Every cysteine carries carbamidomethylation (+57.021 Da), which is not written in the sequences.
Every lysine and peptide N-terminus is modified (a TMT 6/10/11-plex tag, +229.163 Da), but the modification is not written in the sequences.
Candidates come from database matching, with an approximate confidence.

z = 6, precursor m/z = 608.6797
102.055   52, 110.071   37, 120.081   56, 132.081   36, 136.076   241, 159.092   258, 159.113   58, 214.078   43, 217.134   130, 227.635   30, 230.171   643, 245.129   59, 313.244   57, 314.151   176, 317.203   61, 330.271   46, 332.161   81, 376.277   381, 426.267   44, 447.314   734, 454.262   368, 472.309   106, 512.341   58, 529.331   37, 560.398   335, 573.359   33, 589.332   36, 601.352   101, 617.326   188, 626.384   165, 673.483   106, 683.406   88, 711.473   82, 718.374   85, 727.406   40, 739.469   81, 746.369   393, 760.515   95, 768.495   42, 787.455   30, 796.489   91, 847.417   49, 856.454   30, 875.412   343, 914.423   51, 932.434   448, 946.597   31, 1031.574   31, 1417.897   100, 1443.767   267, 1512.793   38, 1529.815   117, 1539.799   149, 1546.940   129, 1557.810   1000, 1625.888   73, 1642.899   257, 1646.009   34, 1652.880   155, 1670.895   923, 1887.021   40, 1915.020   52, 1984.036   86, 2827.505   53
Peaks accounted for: imm(E) = 102.055, imm(H) = 110.071, imm(F) = 120.081, imm(Y) = 136.076, imm(W) = 159.092, int. PF-CO = 217.134, b2^2 = 227.635, whole tag = 230.171, int. PF = 245.129, int. PFS-H2O = 314.151, b1 = 317.203, int. PFS = 332.161, y1 = 376.277, a2 = 426.267, y2 = 447.314, b2 = 454.262, int. KN = 472.309, int. PGK = 512.341, int. GKN = 529.331, y3 = 560.398, a3 = 589.332, int. ENK = 601.352, b3 = 617.326, int. PGKN = 626.384, y4 = 673.483, a4 = 718.374, int. PGKNL = 739.469, b4 = 746.369, y5 = 760.515, a5 = 847.417, b5 = 875.412, b6-H2O = 914.423, b6 = 932.434, y6 = 946.597, y8 = 1417.897, b9 = 1443.767, a10 = 1529.815, b10-H2O = 1539.799, y9 = 1546.940, b10 = 1557.810, a11 = 1642.899, y10 = 1646.009, b11-H2O = 1652.880, b11 = 1670.895, a13 = 1887.021, b13 = 1915.020, b14-H2O = 1984.036
Possible sequences:
1. SHYEEGPGKNLPFSVENKWSLLAK - very high, 99%
Chemical formula: C157[13C]16H268N36[15N]4O45; Calculated monoisotopic mass: 3646.0330 Da; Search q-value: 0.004; Organism: Homo sapiens; Measured neutral mass: 3646.035 Da

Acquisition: The sample was taken from Homo sapiens. Digest: trypsin. MS used: Q Exactive HF-X. These are deconvoluted peaks, so an ion of higher charge, the precursor included, can appear at its 1+ m/z.